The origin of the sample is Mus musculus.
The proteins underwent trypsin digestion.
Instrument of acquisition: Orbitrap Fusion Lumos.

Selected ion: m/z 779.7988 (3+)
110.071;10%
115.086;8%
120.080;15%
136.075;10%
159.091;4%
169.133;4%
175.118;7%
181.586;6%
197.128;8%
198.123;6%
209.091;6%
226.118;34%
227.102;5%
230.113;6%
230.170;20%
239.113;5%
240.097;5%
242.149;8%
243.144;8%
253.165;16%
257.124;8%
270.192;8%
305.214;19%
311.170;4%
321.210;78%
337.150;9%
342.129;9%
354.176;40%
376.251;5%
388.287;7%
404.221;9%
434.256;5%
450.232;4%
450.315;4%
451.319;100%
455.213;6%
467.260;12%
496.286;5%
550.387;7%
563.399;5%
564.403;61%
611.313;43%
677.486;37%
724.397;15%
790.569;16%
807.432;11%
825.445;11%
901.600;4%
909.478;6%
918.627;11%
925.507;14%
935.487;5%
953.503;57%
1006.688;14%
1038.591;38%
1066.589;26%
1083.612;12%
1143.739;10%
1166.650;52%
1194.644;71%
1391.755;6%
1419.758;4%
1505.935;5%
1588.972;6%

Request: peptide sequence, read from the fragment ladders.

Taking the precursor at m/z 779.7988 with its charge of 3+, we get a neutral mass of 2336.375 Da.

y series read C-terminus first; origin at water plus a proton (19.018):
y1 451.319: +432.301 = K(+304.21)
y2 564.403: +113.084 = L/I
y3 677.486: +113.083 = L/I
y4 790.569: +113.083 = L/I
y5 918.627: +128.058 = Q
y7 1143.739: +225.112 = a gap that could be P + Q
Beyond the last y ion, up to the whole peptide (MH+): 1193.64 = an unread stretch

b series read N-terminus first; origin at a proton (1.007):
b2 270.192: +269.185 = a gap that could be L/I + R
b4 496.286: +226.094 = a gap that could be E + P
b5 611.313: +115.027 = D
b6 724.397: +113.084 = L/I
b7 825.445: +101.048 = T
b8 953.503: +128.058 = Q
b9 1066.589: +113.086 = L/I
b10 1194.644: +128.055 = Q
b12 1419.758: +225.114 = a gap that could be P + Q

Partial sequence: [269.185 Da][226.094 Da]DLTQLQ[225.114 Da]QLLLK(+304.21). Each L may be isoleucine.

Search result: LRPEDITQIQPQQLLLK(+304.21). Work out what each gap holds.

The gap of 269.185 is LR, calculated 269.185.
The gap of 226.094 is PE, calculated 226.095.
The gap of 225.114 is PQ, calculated 225.111.
Calculated mass 2336.375 Da; observed 2336.375 Da.

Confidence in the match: 0.99
Labelled peaks:
ion	m/z
b3-H2O^2	175.118
internal-QP-CO	198.123
internal-PE-H2O	209.091
internal-QP	226.118
internal-PE	227.102
internal-TQ	230.113
internal-QI	242.149
b2-NH3	253.165
internal-QQ	257.124
b2	270.192
intact tag	305.214
internal-PED	342.129
internal-QPQ	354.176
b7-H2O^2	404.221
y1	451.319
internal-PEDI	455.213
internal-QIQP	467.260
b4	496.286
y2	564.403
b5	611.313
y3	677.486
b6	724.397
y4	790.569
b7-H2O	807.432
b7	825.445
y5-NH3	901.600
y5	918.627
a8	925.507
b8-H2O	935.487
b8	953.503
a9	1038.591
b9	1066.589
y7	1143.739
a10	1166.650
b10	1194.644
a12	1391.755
b12	1419.758